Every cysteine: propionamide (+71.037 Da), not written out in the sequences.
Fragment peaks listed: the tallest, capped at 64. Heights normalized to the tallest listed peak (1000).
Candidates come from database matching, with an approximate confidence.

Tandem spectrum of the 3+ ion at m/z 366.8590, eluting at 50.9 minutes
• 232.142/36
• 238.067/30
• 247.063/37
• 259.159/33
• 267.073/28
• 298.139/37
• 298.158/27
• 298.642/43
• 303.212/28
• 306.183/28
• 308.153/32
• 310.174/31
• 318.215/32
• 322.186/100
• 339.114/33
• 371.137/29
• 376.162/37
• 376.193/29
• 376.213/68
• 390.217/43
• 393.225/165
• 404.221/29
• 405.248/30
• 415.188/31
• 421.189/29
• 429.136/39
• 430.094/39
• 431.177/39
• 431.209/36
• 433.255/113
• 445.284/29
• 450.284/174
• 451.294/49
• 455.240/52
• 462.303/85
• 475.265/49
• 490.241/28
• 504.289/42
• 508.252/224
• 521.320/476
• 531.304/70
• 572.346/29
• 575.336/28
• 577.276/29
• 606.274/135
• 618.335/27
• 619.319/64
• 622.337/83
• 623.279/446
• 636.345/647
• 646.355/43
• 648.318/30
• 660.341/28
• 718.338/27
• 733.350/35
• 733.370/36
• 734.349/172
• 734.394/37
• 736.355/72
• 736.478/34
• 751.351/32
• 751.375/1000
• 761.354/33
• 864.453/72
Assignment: SFLDDAFRK
Match confidence: 0.99
Explained intensity: 51%; Bond coverage: 6 of 8; Protein match: Cytoplasmic dynein 1 heavy chain 1 (DYNC1H1, Q14204); Location: 3613-3621; Protein's organism: Homo sapiens; Observed mass: 1097.555 Da; Specificity: one end was not made by the enzyme; Residues the ladder does not order: S1-F2, R8-K9
Identified fragments: 303.212: y2 | 450.284: y3 | 521.320: y4 | 636.345: y5 | 751.375: y6 | 376.193: y6++ | 864.453: y7 | 433.255: y3-NH3 | 504.289: y4-NH3 | 618.335: y5-H2O | 619.319: y5-NH3 | 733.370: y6-H2O | 734.349: y6-NH3 | 490.241: internal-DAFR

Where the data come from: Sample origin: Homo sapiens. Recorded for this sample: material: cerebral cortex; clinical group: Alzheimer disease; extract: sarkosyl-insoluble fraction. The protease used was trypsin. Mass spectrometer: timsTOF Pro.